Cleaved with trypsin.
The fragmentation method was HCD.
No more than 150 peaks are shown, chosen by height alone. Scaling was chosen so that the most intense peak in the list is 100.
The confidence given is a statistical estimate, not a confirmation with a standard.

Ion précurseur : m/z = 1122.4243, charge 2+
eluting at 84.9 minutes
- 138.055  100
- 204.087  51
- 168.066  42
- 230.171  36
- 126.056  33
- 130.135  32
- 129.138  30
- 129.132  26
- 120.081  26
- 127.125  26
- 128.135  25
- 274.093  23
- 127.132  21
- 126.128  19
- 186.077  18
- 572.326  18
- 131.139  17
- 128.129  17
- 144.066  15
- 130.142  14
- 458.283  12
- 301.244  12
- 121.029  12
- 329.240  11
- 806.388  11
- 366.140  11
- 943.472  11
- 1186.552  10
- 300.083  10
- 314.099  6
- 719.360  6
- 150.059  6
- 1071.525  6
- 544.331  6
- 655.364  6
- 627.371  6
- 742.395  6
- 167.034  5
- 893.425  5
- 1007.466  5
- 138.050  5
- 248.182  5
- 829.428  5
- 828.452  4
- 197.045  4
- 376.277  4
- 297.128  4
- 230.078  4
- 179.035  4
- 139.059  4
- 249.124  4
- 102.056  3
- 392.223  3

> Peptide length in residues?
17 residues.

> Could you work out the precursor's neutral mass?
2242.834 Da; that is (m/z − 1.00728) times 2.

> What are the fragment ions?
102.056 [imm E]; 120.081 [imm F]; 126.128 [reporter]; 127.125 [reporter]; 127.132 [reporter]; 128.129 [reporter]; 128.135 [reporter]; 129.132 [reporter]; 129.138 [reporter]; 130.135 [reporter]; 130.142 [reporter]; 131.139 [reporter]; 150.059 [y1]; 230.171 [intact tag]; 297.128 [y2]; 301.244 [a1]; 329.240 [b1]; 458.283 [b2]; 544.331 [a3]; 572.326 [b3]; 655.364 [b4-CH4SO]; 719.360 [b4]; 742.395 [b5-CH4SO]; 806.388 [b5]; 829.428 [b6-CH4SO]; 893.425 [b6]; 943.472 [b7-CH4SO]; 1007.466 [b7]; 1071.525 [b8-CH4SO]; 1186.552 [b9-CH4SO]

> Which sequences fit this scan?
[TMT6plex]-VENM[Oxidation]SSNQDGNDS[Phospho]DEFM
P(correct): 0.99
Could also be: none in contention

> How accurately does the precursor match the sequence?
Expected m/z 1122.4190; deviation +4.7 ppm.